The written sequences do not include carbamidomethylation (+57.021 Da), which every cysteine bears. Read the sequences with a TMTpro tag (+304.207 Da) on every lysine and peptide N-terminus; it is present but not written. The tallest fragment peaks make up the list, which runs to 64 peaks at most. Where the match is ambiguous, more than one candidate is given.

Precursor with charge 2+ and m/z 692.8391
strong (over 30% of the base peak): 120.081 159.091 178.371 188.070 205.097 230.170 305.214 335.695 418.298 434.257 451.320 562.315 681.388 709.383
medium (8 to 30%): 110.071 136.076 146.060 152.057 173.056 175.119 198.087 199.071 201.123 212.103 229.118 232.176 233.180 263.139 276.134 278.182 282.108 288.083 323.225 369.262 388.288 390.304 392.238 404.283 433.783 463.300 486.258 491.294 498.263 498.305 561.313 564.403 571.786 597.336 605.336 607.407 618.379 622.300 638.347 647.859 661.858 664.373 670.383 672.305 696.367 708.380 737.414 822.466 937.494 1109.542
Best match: EQFLDGDAW, 0.99
Modified residues: only the fixed ones
Elemental formula: C57[13C]7H90N12[15N]2O20
Theoretical neutral mass: 1383.6631 Da
Explained intensity: 39%
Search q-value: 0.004
Species: Mus musculus
Peak annotations:
120.081: imm(F)
159.091: imm(W)
205.097: y1+
276.134: y2+
288.083: internal DGD
305.214: intact tag
434.257: b1+
562.315: b2+
681.388: a3+
709.383: b3+
822.466: b4+
937.494: b5+
1109.542: b7+

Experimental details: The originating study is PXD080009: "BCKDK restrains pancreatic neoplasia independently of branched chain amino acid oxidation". Source organism: Mus musculus. Recorded for this sample: material: pancreas tissue; extract: phosphopeptide enrichment (Fe-NTA). Digestion enzyme: trypsin. The instrument was Orbitrap Fusion Lumos, and the fragmentation method was HCD.